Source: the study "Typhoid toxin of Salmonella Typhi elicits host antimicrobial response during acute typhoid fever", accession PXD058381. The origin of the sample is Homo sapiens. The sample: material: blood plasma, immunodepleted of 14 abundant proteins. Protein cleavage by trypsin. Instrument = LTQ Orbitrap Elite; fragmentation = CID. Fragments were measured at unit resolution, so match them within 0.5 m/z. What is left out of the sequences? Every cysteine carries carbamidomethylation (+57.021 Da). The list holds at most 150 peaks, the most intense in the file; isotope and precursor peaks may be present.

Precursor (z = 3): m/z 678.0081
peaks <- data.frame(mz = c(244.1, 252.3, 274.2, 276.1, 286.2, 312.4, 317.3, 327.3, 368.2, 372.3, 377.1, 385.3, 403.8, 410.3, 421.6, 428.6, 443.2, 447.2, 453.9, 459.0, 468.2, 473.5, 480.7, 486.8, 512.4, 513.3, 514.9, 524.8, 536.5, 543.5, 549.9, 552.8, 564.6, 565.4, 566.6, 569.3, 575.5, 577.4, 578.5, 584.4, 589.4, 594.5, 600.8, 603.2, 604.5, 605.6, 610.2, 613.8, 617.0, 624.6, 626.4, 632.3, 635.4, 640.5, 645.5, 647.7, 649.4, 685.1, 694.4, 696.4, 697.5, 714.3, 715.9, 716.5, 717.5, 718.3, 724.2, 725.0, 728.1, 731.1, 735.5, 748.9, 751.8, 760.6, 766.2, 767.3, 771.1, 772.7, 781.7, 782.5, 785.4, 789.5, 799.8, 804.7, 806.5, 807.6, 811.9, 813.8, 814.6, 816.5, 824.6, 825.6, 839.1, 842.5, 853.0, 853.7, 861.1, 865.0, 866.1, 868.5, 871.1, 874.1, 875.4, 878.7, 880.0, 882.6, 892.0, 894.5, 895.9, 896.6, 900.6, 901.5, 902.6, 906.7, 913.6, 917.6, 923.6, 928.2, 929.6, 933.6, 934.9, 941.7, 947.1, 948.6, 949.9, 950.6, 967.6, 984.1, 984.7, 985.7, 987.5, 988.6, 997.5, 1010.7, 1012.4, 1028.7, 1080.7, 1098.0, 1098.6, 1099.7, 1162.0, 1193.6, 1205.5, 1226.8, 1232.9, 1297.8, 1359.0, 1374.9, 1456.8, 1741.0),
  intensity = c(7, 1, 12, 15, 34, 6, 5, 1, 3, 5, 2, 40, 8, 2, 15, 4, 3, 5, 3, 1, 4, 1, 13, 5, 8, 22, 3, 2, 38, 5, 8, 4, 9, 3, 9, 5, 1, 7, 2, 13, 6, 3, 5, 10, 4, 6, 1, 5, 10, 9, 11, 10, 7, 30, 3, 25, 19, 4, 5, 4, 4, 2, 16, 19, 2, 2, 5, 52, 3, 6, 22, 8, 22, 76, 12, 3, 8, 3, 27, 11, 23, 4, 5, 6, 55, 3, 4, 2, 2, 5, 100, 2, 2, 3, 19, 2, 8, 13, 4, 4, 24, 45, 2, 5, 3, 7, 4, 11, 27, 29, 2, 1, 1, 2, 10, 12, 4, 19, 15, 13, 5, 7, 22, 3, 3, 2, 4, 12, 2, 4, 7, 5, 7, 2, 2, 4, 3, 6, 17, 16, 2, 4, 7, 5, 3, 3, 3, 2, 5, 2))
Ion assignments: 274.2 = y2+ +VR, 536.5 = y4+ +DF, 735.5 = y6+ +AQ, 403.8 = y7++ +A, 617.0 = y11++, 725.0 = y13++ +SE, 760.6 = y14++ +A, 824.6 = y15++ +Q, 874.1 = y16++ +V, 286.2 = b3+ +(fo)-GSL, 385.3 = b4+ +V, 513.3 = b5+ +Q, 584.4 = b6+ +A, 985.7 = b10+, 1098.6 = b11+ +L, 549.9 = b11++, 1226.8 = b12+ +Q, 1297.8 = b13+ +A, 649.4 = b13++, 880.0 = b17++, 929.6 = b18++ +V, 789.5 = y7-NH3+, 917.6 = y8-NH3+, 715.9 = y13-H2O++, 865.0 = y16-H2O++, 967.6 = b10-H2O+, 640.5 = b13-H2O++, 871.1 = b17-H2O++, 806.5 = y7+ or b16++
Proposed peptide: (fo)-GSLVQASEANLQAAQDFVR (confidence 80%) / GS(fo)LVQASEANLQAAQDFVR (confidence 10%)
The site of the modification is ambiguous.